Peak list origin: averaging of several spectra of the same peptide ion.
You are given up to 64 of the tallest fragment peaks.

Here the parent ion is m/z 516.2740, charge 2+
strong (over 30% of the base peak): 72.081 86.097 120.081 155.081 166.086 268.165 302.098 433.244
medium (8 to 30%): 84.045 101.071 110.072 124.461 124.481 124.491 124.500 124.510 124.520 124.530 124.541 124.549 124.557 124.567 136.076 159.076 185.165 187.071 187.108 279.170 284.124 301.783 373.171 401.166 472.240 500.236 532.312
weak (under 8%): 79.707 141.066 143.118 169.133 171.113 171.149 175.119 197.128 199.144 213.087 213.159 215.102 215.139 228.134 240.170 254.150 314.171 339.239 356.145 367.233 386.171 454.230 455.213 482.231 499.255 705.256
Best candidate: GEDVVVPGLF, almost certain, 99%
Mods: none
Formula: C48H74N10O15
Theoretical neutral mass: 1030.5335 Da
Order not fixed by the main ion series: G1-E2, P7-G8
Explained peaks: imm. V = 72.081, imm. E-H2O = 84.045, imm. L/I = 86.097, imm. F = 120.081, internal-GL-CO = 143.118, internal-PG = 155.081, a2 = 159.076, y1 = 166.086, internal-VP-CO = 169.133, internal-GL = 171.113, internal-VV-CO = 171.149, b2 = 187.071, internal-DV-CO = 187.108, internal-VP = 197.128, internal-VV = 199.144, internal-DV = 215.102, internal-VPG = 254.150, internal-PGL = 268.165, y2 = 279.170, b3 = 302.098, internal-DVV = 314.171, internal-VPGL = 367.233, a4 = 373.171, b4 = 401.166, y4 = 433.244, a5 = 472.240, b5 = 500.236, y5 = 532.312

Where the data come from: The sample under study is from Escherichia coli. Fragmentation was done with HCD.